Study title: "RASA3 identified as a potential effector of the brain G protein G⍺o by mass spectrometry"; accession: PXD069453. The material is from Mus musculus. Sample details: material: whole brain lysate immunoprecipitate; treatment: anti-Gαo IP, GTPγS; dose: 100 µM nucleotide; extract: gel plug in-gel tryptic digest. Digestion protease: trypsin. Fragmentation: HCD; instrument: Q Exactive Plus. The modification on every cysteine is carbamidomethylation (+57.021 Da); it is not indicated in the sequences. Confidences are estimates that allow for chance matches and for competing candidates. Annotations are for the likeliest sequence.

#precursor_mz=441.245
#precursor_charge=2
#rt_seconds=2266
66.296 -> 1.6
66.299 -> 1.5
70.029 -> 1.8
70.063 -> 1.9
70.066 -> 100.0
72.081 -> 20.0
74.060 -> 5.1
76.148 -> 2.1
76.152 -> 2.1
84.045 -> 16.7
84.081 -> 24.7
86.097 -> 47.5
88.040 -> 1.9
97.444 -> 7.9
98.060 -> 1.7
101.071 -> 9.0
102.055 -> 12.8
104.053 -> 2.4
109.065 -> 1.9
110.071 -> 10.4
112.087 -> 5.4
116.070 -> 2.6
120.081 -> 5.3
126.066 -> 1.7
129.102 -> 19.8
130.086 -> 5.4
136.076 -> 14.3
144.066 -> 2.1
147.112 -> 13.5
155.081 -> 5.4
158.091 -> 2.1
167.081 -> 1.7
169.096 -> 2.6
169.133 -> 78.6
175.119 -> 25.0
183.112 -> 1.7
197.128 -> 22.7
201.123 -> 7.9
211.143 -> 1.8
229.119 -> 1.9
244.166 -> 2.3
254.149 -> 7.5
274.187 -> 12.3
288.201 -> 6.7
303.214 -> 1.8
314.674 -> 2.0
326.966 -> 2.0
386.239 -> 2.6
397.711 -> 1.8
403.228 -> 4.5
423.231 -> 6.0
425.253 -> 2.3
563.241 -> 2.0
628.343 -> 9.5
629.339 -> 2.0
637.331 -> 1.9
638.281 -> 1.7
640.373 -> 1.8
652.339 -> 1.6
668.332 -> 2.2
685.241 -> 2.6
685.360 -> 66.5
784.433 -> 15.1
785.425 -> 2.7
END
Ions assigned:
y(1)+	175.119
y(2)+	274.187
y(3)+	403.228
y(5)+	628.343
y(5)++	314.674
y(6)+	685.360
y(7)+	784.433
b(2)+	197.128
b(3)+	254.149
y(1)-NH3+	158.091
y(6)-NH3+	668.332
a(2)+	169.133
GP internal	155.081
EV-CO internal	201.123
EV internal	229.119
imm. P	70.066
imm. V	72.081
imm. E-H2O	84.045
imm. Q	101.071
imm. E	102.055
imm. R-NH3	112.087
Proposed peptide: PVGPQEVR (prob. 0.99)
Modified residues: none
Explained intensity: 65%
Bond coverage: 6 of 7
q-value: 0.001
Species: Mus musculus
Measured neutral mass: 880.475 Da